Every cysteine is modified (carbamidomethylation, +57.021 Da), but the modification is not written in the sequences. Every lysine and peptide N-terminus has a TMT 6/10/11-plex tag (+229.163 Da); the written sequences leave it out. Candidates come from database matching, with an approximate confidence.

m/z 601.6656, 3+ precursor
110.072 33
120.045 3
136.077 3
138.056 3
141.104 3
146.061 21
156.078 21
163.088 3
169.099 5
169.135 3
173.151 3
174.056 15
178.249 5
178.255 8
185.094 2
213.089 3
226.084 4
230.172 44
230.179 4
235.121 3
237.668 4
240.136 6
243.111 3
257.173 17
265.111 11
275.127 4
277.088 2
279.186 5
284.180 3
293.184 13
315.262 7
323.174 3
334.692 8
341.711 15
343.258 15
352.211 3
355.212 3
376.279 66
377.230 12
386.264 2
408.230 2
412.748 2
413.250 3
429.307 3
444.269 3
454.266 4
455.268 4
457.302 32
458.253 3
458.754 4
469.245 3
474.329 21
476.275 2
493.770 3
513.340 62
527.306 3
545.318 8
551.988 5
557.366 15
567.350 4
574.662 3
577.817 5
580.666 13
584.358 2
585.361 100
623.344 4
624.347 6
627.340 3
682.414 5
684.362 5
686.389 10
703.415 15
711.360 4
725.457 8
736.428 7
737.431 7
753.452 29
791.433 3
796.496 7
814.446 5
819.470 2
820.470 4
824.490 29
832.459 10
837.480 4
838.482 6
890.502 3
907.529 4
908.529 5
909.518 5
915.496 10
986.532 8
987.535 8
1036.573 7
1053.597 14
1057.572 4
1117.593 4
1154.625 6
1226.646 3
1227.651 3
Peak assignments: 376.279 y1, 513.340 y2, 257.173 y2^2+, 703.415 y3, 352.211 y3^2+, 832.459 y4, 343.258 b1, 457.302 b2, 585.361 b3, 682.414 b4, 753.452 b5, 824.490 b6, 686.389 y3-NH3, 814.446 y4-H2O, 915.496 y5-CH4SO, 986.532 y6-CH4SO, 1057.572 y7-CH4SO, 1154.625 y8-CH4SO, 567.350 b3-H2O, 736.428 b5-NH3, 907.529 b7-CH4SO, 1036.573 b8-CH4SO, 1226.646 b9-CH4SO, 315.262 a1, 429.307 a2, 557.366 a3, 725.457 a5, 796.496 a6, 141.104 int PA-CO, 169.099 int PA, 240.136 int PAA, 243.111 int NQ, 277.088 int M(+15.99)E, 110.072 Imm-H, 230.172 whole tag, 987.535 y6-CH4SO isotope, 1227.651 b9-CH4SO isotope
First choice: LNQPAAM(+15.99)EW(+3.99)HK
Match confidence: 0.90
PTMs: oxidation on M7 and oxidation to kynurenine on W9
Elemental formula: C74[13C]8H129N19[15N]2O22S
Calculated mass: 1801.9551 Da
Error: +11.0 ppm
Cleavages seen: 10 of 10
Protein: Diguanylate cyclase (Dhaf_0567, B8FUY7)
Neutral mass: 1801.975 Da
Order not fixed by the main ion series: none

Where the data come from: Species sampled: Desulfitobacterium hafniense DCB-2. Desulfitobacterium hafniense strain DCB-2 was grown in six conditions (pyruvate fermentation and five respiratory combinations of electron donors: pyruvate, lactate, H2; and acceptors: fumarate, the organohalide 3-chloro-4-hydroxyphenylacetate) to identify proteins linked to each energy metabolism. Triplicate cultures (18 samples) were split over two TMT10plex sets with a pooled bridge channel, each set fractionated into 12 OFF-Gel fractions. The sample: strain: DCB-2; material: cells; extract: OFF-Gel peptide fraction; fraction: 10. Protease used: trypsin. Spectra were recorded on Orbitrap Fusion Lumos using HCD fragmentation.